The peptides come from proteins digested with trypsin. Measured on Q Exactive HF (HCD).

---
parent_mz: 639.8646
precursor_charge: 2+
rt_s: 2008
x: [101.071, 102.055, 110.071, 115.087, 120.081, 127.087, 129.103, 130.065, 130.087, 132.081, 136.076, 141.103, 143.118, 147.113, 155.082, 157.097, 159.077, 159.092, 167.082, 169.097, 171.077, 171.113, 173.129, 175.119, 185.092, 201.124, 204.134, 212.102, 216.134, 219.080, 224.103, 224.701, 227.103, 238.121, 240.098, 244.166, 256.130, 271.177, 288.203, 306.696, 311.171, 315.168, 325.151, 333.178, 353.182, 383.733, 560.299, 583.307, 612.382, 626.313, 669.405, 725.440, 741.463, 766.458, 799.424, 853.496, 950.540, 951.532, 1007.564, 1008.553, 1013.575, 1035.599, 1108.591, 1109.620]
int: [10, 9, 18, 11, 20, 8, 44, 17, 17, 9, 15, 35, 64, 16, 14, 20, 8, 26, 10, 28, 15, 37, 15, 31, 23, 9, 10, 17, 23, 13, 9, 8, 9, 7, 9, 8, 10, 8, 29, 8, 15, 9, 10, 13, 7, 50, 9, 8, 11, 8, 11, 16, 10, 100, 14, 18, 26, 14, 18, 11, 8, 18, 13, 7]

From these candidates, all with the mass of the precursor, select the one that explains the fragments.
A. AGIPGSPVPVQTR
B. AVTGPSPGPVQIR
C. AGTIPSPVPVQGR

Final answer: B, AVTGPSPGPVQIR.

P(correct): 99%
Peak annotations: imm(Q) (101.07), a2+ (143.12), b2+ (171.11), y1+ (175.12), TGP-H2O internal (238.12), a3+ (244.17), TGP internal (256.13), y2-NH3+ (271.18), y2+ (288.20), b4-H2O+ (311.17), y7++ (383.73), y5+ (612.38), y6+ (669.41), y7+ (766.46), y8+ (853.50), y9+ (950.54), y10+ (1007.56)